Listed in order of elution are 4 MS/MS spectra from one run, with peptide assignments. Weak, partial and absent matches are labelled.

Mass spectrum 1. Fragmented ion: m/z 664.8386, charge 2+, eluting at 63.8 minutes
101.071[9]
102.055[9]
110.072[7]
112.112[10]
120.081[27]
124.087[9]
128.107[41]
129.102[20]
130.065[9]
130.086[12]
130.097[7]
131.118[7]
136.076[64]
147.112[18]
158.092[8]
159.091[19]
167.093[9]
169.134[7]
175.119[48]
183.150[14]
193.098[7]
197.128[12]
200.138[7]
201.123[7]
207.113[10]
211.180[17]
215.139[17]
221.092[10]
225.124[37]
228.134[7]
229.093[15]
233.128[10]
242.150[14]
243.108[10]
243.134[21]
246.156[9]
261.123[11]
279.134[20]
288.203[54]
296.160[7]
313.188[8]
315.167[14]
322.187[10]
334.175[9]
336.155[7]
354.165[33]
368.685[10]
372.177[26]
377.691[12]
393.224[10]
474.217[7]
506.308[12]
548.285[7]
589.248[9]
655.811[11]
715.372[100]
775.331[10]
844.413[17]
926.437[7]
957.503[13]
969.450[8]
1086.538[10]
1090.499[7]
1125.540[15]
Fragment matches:
175.119 → y1+ +R
288.203 → y2+ +L
715.372 → y7+
844.413 → y8+ +E
957.503 → y9+ +L
1086.538 → y10+ +E
243.134 → b2+ +[+42.0106]-LS
372.177 → b3+ +E
926.437 → b9+
158.092 → y1-NH3+
225.124 → b2-H2O+
354.165 → b3-H2O+
128.107 → a1+
215.139 → a2+
102.055 → imm. E
Potential peptides:
- [+42.0106]-LSELEPGTGDLR (probable, 85%)
Taxon: Homo sapiens

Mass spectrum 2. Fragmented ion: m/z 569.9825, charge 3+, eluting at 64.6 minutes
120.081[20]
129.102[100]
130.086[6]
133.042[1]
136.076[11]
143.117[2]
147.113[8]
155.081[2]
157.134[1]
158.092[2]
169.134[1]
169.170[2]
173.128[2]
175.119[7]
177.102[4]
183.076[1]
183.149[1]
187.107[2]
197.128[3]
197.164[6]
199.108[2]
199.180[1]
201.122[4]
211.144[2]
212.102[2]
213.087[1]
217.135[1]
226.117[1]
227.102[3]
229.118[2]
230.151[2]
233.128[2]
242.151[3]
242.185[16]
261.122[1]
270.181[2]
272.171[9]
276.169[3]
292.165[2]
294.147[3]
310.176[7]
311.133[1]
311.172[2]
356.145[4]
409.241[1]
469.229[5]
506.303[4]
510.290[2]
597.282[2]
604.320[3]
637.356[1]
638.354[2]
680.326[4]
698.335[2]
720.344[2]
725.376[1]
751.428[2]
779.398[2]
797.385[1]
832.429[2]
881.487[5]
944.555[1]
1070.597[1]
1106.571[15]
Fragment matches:
147.113 → y1+ +K
310.176 → y2+ +Y
409.241 → y3+ +V
510.290 → y4+ +T
638.354 → y5+ +Q
751.428 → y6+ +I
1106.571 → y9+ +PEE
270.181 → b2+ +[+57.0215]-VI
1070.597 → b9+
130.086 → y1-NH3+
292.165 → y2-H2O+
129.102 → a1+
242.185 → a2+
173.128 → internal-TV-CO
199.108 → internal-PE-CO
201.122 → internal-TV
227.102 → internal-PE
242.151 → internal-IQ
276.169 → internal-FK
356.145 → internal-PEE
469.229 → internal-PEEI
698.335 → internal-PEEIQT
120.081 → imm. F
136.076 → imm. Y
Potential peptides:
- [+57.0215]-VIGFKPEEIQTVYK (favoured, 65%)
- VIGFK[+57.0215]PEEIQTVYK (outside chance, 5%)

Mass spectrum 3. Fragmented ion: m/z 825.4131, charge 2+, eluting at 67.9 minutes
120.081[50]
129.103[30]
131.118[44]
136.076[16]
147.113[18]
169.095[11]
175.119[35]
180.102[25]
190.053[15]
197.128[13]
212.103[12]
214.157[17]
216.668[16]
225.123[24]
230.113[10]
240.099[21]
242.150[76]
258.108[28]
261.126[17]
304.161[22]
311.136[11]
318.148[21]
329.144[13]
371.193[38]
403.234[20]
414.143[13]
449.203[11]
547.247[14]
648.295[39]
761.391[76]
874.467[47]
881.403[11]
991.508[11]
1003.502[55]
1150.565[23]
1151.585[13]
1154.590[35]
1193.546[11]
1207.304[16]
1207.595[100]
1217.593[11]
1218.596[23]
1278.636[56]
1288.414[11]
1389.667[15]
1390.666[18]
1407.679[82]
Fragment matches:
175.119 → y1+ +R
304.161 → y2+ +E
547.247 → y4+ +NE
648.295 → y5+ +T
874.467 → y7+ +IL
1003.502 → y8+ +E
1150.565 → y9+ +F
1207.595 → y10+ +G
1278.636 → y11+ +A
1407.679 → y12+ +E
242.150 → b2+ +IQ
371.193 → b3+ +E
1389.667 → y12-H2O+
1390.666 → y12-NH3+
225.123 → b2-NH3+
214.157 → a2+
230.113 → internal-QE-CO
240.099 → internal-QE-H2O
258.108 → internal-QE
311.136 → internal-QEA-H2O
329.144 → internal-QEA
120.081 → imm. F
Potential peptides:
- IQEAGFEILTNEER at M+1 (secure, 99%)
Taxon: Homo sapiens

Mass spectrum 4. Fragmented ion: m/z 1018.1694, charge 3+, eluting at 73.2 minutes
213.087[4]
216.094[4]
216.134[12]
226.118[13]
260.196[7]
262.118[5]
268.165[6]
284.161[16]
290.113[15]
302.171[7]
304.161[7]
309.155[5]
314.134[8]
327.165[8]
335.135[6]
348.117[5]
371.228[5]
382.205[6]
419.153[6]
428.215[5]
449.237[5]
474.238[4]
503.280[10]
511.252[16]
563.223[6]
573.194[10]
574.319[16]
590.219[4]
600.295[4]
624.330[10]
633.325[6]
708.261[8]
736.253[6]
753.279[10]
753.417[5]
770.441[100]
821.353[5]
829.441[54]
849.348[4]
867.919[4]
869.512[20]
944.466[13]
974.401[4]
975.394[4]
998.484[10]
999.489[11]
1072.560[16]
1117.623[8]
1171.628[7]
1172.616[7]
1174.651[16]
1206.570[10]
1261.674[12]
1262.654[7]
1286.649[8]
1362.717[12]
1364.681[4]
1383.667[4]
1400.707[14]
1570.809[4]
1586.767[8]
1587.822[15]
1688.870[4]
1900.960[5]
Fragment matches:
260.196 → y2+ +LK
503.280 → y4+ +NE
574.319 → y5+ +A
770.441 → y7+ +PV
869.512 → y8+ +V
1117.623 → y10+ +TF
1174.651 → y11+ +G
1261.674 → y12+ +S
1362.717 → y13+ +T
1587.822 → y15+ +PQ
1688.870 → y16+ +T
1900.960 → y18+ +PD
290.113 → b2+ +AW[+31.9898]
419.153 → b3+ +E
590.219 → b5+ +GN
753.279 → b6+ +Y
371.228 → y3-H2O+
753.417 → y7-NH3+
1570.809 → y15-NH3+
573.194 → b5-NH3+
736.253 → b6-NH3+
849.348 → b7-NH3+
262.118 → a2+
213.087 → internal-PD
216.134 → internal-SK
226.118 → internal-PQ
268.165 → internal-PVA
309.155 → internal-TPQ-H2O
314.134 → internal-PDT
327.165 → internal-TPQ
335.135 → internal-GNY
348.117 → internal-W[+31.9898]E
382.205 → internal-PVAN
428.215 → internal-SKPD
511.252 → internal-PVANE
624.330 → internal-PVANEL
Potential peptides:
- AW[+31.9898]EGNYLASKPDTPQTSGTFVPVANELK (probable, 90%)
Taxon: Homo sapiens

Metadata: Taxon: Homo sapiens. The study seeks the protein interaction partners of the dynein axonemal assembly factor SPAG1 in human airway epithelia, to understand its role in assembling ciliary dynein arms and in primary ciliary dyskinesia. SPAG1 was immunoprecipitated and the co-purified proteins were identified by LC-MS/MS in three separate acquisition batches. Digestion was done with trypsin. MS instrument: Q Exactive HF | fragmentation: HCD.